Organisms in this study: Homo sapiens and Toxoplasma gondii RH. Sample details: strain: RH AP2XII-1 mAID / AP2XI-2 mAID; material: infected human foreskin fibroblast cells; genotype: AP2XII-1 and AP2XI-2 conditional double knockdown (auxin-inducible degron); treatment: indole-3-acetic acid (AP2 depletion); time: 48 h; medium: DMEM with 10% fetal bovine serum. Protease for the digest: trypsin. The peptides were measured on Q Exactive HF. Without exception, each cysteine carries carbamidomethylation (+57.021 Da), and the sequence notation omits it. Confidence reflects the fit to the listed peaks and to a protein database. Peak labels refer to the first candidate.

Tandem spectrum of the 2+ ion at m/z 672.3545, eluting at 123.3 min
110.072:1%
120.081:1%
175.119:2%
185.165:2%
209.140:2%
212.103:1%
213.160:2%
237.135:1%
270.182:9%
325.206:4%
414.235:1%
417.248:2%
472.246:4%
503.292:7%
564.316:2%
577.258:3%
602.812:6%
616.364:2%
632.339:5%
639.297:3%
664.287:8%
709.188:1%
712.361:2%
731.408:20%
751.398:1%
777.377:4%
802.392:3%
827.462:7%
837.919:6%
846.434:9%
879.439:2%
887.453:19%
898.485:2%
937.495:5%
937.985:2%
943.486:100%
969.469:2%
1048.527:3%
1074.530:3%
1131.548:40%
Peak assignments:
ion	m/z
y(1) +R	175.119
y(5)	503.292
y(6) +E	632.339
y(7) +V	731.408
y(8) +D	846.434
y(9) +P	943.486
y(9)²⁺	472.246
y(10) +M	1074.530
y(11) +G	1131.548
b(2) +VL	213.160
b(3) +G	270.182
a(2)	185.165
Ranking: {"VLGMPDVETAVGR": "firm"}
PTMs: none
Calculated monoisotopic mass: 1342.6915 Da
Precursor mass error: +2.2 ppm
Explained intensity: 68%
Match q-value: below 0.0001